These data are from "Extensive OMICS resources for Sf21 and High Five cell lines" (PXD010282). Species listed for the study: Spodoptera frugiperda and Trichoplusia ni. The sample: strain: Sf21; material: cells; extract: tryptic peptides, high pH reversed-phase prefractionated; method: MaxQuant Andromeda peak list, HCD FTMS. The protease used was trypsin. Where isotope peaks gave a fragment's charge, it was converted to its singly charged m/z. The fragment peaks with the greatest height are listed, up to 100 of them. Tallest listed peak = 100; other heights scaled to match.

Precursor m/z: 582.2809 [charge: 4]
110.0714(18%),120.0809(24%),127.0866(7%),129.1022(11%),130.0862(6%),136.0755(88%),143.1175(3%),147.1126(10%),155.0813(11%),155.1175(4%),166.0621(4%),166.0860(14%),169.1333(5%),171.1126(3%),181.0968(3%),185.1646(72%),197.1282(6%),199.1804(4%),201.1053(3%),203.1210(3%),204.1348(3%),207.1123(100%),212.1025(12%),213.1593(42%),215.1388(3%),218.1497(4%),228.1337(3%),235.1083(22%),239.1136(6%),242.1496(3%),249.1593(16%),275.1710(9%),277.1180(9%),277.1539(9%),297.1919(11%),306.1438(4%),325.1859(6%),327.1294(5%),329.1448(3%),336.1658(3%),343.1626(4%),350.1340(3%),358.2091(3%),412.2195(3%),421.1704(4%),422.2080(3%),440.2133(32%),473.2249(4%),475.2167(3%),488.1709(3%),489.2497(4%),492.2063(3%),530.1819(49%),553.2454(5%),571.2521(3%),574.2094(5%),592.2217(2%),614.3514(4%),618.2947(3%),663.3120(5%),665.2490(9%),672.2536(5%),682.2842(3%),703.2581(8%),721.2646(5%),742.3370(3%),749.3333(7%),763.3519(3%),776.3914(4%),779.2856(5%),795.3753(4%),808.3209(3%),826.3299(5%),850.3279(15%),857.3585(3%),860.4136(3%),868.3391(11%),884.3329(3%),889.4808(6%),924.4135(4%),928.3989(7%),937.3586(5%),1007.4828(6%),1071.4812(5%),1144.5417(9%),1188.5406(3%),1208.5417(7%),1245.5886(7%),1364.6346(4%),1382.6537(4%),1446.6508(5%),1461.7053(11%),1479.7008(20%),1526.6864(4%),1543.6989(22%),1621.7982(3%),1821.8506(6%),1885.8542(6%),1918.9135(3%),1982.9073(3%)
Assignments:
147.1126  y1 +K
218.1497  y2 +A
275.1710  y3 +G
422.2080  y4 +M[+15.9949]
553.2454  y5 +M
682.2842  y6 +E
795.3753  y7 +L
924.4135  y8 +E
1071.4812  y9 +F
1208.5417  y10 +H
1446.6508  y12 +HT
1543.6989  y13 +P
1885.8542  y17
1982.9073  y18 +P
213.1593  b2 +LV
129.1022  y1-H2O
130.0862  y1-NH3
358.2091  y4-CH4SO
489.2497  y5-CH4SO
618.2947  y6-CH4SO
860.4136  y8-CH4SO
1007.4828  y9-CH4SO
1144.5417  y10-CH4SO
1245.5886  y11-CH4SO
1382.6537  y12-CH4SO
1479.7008  y13-CH4SO
1526.6864  y13-NH3
763.3519  y13-H2O^2
1821.8506  y17-CH4SO
1918.9135  y18-CH4SO
185.1646  a2
212.1025  int. PGG
228.1337  int. GGI
325.1859  int. PGGI
336.1658  int. PHT
343.1626  int. GGID
440.2133  int. PGGID
473.2249  int. PHTH
749.3333  int. PHTHFE
110.0714  Imm-H
120.0809  Imm-F
Ranking: {"LVMPGGIDPHTHFELEMM[+15.9949]GAK": "80%", "LVMPGGIDPHTHFELEM[+15.9949]MGAK": "15%"}
Neutral mass: 2325.094 Da